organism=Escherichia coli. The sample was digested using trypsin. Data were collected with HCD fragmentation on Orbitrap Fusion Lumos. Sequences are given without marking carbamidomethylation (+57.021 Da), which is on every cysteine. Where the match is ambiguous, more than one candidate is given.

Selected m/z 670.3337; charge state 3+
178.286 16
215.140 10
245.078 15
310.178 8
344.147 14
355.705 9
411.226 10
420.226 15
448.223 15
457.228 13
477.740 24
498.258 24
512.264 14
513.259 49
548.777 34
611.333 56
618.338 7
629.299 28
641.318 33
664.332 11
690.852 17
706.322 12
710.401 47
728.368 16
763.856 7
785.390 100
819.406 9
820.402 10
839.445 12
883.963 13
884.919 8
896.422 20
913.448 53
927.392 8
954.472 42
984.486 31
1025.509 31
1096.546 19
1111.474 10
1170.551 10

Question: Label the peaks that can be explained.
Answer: 310.178 [y2 +YK]; 411.226 [y3 +T]; 498.258 [y4 +S]; 629.299 [y5 +M]; 728.368 [y6 +V]; 785.390 [y7 +G]; 913.448 [y8 +Q]; 457.228 [y8++]; 984.486 [y9 +A]; 1170.551 [y11 +DA]; 512.264 [b4]; 611.333 [b5 +V]; 710.401 [b6 +V]; 355.705 [b6++]; 839.445 [b7 +E]; 420.226 [b7++]; 954.472 [b8 +D]; 477.740 [b8++]; 1025.509 [b9 +A]; 513.259 [b9++]; 1096.546 [b10 +A]; 548.777 [b10++]; 641.318 [b12++ +QG]; 690.852 [b13++ +V]; 896.422 [y8-NH3]; 448.223 [y8-H2O++]; 664.332 [precursor-H2O+++]; 245.078 [int(ED)]; 344.147 [int(VED)]

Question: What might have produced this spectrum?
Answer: HNLFVVEDAAQGVMSTYK (99%)

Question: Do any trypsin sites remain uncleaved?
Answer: No missed cleavages.

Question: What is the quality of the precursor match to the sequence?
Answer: The mass error is +3.4 ppm, as the calculated m/z is 670.3314.

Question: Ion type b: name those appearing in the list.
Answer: b4, b5, b6, b7, b8, b9, b10, b12 and b13.

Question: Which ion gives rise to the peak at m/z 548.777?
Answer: Peak at m/z 548.777, assigned b10++: the first 10 residues (HNLFVVEDAA), charge 2+.